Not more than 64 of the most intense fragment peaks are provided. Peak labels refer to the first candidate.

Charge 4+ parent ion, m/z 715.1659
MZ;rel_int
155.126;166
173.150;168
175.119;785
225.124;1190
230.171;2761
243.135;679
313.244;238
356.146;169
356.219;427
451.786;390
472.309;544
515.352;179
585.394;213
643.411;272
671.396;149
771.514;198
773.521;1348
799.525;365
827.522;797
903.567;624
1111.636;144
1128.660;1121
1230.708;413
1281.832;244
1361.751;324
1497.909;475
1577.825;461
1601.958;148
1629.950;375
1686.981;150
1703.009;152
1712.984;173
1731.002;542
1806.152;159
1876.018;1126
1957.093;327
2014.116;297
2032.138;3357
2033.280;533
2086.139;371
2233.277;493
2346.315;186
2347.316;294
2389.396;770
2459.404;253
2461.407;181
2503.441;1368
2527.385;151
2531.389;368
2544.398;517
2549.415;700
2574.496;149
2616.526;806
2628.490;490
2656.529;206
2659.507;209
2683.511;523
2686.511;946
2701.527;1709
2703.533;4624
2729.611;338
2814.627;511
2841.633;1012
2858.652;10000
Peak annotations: y1 +R = 175.119; y4 +LQK(+229.16) = 773.521; y5++ +E = 451.786; y7 +PE = 1128.660; b2 +(+42.01)-SL = 243.135; b3 +L = 356.219; b5 +NK(+229.16) = 827.522; b7 +PK(+229.16) = 1281.832; b9 +SE = 1497.909; y2-NH3 = 515.352; y3-NH3 = 643.411; y7-NH3 = 1111.636; y13-NH3 = 2014.116; b2-H2O = 225.124; b11-NH3 = 1712.984; a5 = 799.525; whole tag = 230.171
Interpretation: (+42.01)-SLLNK(+229.16)PK(+229.16)SEMTPEELQK(+229.16)R
Confidence in the match: 99%
Competing matches: none close
Formula: C117[13C]12H220N29[15N]3O37S | Calculated mass: 2856.6351 Da | Error: -0.2 ppm | Matched intensity: 24% | Bond coverage: 9 of 17 | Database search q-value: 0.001 | Protein's organism: Homo sapiens | Precursor neutral mass: 2856.634 Da | Order not fixed by the main ion series: S1-L2, N4-K5, P6-K7, S8-E9, M10-T11, P12-E13, L15-K17

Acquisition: Taxonomy: Homo sapiens. The sample: strain: iPSC line with NKX2-1 GFP and SFTPC tdTomato reporters; material: iPSC-derived alveolar epithelial type 2 cells; genotype: doxycycline-inducible KRAS G12D in AAVS1; extract: whole proteome; tmt mix: doxycycline vs vehicle. The protein sample was treated with trypsin for digestion. Instrument of acquisition: Q Exactive HF-X. These are deconvoluted peaks, so an ion of higher charge, the precursor included, can appear at its 1+ m/z.